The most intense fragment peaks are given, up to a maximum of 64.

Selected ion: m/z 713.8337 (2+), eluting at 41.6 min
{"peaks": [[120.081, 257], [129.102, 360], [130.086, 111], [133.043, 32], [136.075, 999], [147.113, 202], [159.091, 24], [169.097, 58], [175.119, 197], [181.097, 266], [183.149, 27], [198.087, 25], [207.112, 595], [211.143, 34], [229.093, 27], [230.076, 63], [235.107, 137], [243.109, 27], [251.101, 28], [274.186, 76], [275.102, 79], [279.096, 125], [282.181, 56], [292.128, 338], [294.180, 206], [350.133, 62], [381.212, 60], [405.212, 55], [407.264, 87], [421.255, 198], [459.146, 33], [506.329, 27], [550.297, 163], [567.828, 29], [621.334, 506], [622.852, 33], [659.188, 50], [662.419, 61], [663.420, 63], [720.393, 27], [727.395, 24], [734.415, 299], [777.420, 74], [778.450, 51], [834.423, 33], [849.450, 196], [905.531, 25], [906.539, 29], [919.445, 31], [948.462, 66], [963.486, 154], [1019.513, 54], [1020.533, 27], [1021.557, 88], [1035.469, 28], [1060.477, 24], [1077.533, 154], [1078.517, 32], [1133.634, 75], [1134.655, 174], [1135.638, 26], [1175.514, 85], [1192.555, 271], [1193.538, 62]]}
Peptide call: AYDNNDIAEFVR, 99%
Modifications: none
Formula: C62H91N17O22
Calculated mass: 1425.6525 Da
Mass error: +0.3 ppm
Share of listed intensity explained: 58%
Bonds covered: 10 of 11
From protein: ARM repeats containing protein (TGGT1_261440, A0A125YNN4)
Position in protein: 47-58
Neutral mass: 1425.653 Da
Order not shown by the fragments: A1-Y2
Annotation: 120.081 is imm(F); 136.075 is imm(Y); 175.119 is y1; 207.112 is a2; 229.093 is NN internal; 230.076 is DN internal; 235.107 is b2; 251.101 is YD-28 internal; 274.186 is y2; 279.096 is YD internal; 350.133 is b3; 421.255 is y3; 459.146 is DNND internal; 550.297 is y4; 621.334 is y5; 734.415 is y6; 849.450 is y7; 963.486 is y8; 1077.533 is y9; 1192.555 is y10

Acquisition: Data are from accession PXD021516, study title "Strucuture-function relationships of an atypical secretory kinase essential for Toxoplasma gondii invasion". Taxonomy: Toxoplasma gondii GT1. The enzyme used for digestion was trypsin. The instrument was Q Exactive Plus.